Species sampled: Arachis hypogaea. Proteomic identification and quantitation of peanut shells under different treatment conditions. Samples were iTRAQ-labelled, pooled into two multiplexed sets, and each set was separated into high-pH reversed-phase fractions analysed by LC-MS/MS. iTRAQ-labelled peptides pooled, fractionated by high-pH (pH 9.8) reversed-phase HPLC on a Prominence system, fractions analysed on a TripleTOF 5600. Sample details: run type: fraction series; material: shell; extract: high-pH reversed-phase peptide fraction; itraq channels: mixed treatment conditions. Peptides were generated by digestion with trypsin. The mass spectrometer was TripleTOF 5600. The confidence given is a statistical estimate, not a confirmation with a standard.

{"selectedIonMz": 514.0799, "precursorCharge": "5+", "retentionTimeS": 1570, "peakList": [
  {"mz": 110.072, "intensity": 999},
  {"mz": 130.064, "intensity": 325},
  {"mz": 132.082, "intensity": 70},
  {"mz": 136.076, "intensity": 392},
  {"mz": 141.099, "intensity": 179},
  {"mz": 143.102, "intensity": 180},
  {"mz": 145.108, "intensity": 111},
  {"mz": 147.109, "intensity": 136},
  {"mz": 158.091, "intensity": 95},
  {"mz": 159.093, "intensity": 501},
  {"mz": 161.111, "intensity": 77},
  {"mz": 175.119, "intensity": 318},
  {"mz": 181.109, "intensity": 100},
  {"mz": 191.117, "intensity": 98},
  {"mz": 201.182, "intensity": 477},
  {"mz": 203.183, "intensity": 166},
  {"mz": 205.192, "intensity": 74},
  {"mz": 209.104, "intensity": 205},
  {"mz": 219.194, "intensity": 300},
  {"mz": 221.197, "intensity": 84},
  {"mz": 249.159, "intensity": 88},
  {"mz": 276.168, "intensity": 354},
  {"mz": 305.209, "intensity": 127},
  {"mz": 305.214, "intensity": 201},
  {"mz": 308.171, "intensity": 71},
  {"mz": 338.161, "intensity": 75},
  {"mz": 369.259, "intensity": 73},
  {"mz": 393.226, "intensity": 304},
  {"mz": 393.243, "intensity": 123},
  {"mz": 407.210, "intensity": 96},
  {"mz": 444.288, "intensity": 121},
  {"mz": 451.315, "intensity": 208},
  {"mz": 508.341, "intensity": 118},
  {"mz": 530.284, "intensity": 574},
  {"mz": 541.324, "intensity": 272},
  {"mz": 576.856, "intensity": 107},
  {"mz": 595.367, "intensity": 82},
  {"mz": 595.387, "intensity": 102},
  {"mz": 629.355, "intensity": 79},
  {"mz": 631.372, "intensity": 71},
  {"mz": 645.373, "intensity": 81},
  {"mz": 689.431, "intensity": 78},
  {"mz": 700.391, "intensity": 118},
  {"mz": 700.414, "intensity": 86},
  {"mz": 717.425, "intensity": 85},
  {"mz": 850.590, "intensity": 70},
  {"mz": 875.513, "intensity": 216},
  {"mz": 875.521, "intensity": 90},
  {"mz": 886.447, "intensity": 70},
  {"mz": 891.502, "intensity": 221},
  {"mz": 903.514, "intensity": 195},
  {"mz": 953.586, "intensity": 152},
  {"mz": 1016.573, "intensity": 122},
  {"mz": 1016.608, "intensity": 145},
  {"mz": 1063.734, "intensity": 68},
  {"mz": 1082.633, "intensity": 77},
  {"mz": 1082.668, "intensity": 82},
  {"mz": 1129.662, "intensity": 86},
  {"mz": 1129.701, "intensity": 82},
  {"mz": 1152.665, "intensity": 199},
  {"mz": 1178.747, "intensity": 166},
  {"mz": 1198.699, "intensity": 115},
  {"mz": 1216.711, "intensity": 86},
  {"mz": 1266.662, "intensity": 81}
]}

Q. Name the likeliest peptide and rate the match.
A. (+304.21)-K(+304.21)SEQAHYLDWAVHAFR (99%)

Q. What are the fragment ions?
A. 110.072 -> H immonium | 530.284 -> y4 | 159.093 -> W immonium | 136.076 -> Y immonium | 175.119 -> y1 | 393.226 -> y3 | 541.324 -> b4 2+ | 305.214 -> cleaved tag | 1152.665 -> b5 | 953.586 -> b3 | 700.391 -> y6 | 576.856 -> b5 2+ | 158.091 -> y1-NH3 | 645.373 -> b6 2+ | 629.355 -> y5 | 369.259 -> b1 2+ | 308.171 -> int(AVH)